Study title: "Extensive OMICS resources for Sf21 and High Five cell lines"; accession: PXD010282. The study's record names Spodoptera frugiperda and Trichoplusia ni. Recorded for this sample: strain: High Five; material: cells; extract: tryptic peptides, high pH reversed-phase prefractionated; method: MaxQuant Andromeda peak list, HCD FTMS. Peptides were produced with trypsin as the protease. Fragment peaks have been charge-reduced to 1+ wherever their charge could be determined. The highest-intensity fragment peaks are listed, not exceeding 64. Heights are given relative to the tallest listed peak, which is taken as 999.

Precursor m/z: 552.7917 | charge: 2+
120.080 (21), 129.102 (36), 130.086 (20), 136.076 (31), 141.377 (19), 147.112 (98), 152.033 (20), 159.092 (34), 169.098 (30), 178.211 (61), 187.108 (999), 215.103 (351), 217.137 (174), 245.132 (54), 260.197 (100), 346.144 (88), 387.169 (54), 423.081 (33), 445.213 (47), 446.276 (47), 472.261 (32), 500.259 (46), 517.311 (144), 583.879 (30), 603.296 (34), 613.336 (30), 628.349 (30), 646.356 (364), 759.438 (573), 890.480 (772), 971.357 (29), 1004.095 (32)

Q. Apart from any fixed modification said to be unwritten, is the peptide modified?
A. No.

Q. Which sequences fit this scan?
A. DVMLEAWLK
Confidence in the match: 99%

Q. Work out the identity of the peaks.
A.
129.102 → y(1)-H2O
130.086 → y(1)-NH3
147.112 → y(1)
159.092 → imm(W)
187.108 → a(2)
215.103 → b(2)
217.137 → int(ML-CO)
245.132 → int(ML)
260.197 → y(2)
346.144 → b(3)
387.169 → int(EAW)
445.213 → int(MLEA)
446.276 → y(3)
517.311 → y(4)
628.349 → y(5)-H2O
646.356 → y(5)
759.438 → y(6)
890.480 → y(7)

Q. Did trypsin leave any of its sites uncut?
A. Zero missed sites.

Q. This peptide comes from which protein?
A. Large ribosomal subunit protein bL20m (LOC118262058, Q95UN2, Spodoptera frugiperda), residues 147 to 155; it is shared, with other genes numbering 1.

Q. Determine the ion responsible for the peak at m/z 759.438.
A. At m/z 759.438: y(6), corresponding to the last 6 residues (LEAWLK), charge 1+.

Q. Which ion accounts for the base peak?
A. m/z 187.108 is due to a(2), that is, the first 2 residues (DV), charge 1+, minus CO.